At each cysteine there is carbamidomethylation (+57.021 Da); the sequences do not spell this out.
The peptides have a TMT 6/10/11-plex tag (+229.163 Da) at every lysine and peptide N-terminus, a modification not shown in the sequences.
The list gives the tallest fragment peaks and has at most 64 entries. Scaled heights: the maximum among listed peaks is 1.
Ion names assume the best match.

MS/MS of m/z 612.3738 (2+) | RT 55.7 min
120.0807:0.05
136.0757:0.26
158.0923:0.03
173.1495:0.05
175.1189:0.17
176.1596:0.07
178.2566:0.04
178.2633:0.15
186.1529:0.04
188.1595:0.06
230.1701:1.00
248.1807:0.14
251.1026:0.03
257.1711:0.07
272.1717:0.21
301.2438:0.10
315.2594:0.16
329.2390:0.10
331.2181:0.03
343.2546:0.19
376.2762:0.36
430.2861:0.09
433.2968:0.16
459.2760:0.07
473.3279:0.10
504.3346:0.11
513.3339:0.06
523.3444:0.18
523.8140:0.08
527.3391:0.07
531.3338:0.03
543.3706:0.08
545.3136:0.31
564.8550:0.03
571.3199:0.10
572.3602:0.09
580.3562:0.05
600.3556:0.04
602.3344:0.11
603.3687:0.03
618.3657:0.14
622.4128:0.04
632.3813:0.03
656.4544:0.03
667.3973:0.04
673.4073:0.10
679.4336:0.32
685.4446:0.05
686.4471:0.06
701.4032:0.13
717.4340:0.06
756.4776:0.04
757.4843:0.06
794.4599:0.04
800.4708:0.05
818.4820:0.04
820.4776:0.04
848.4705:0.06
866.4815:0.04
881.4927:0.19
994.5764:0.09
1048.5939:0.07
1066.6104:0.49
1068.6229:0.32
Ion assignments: 120.08 immonium F, 230.17 cleaved tag, 315.26 a1, 343.25 b1, 376.28 y1, 430.29 b2, 523.34 y2, 545.31 b3, 602.33 b4, 603.37 parent-H2O 2+, 622.41 y3, 673.41 a5, 679.43 y4, 701.40 b5, 794.46 y5, 820.48 a6, 848.47 b6, 881.49 y6
ID: LSDGVFK (99%)
Mods: only the fixed ones
Elemental formula: C51[13C]8H96N10[15N]2O15
Calculated monoisotopic mass: 1222.7327 Da
Precursor error: +0.3 ppm
Backbone bonds with an ion: 6 of 6
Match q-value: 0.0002
Protein: Prolargin (Prelp, G3HQC5)
Location: 202-208
Order not fixed by the main ion series: none

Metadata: Taxonomy: Cricetulus griseus. Recorded for this sample: tmt channels: CHO-K1-IgG cells, CHL-YN-IgG cells, lung tissue (triplicates); fraction: 12. The protease here was trypsin. Fragmentation was carried out by HCD, with Orbitrap Fusion Lumos as the instrument.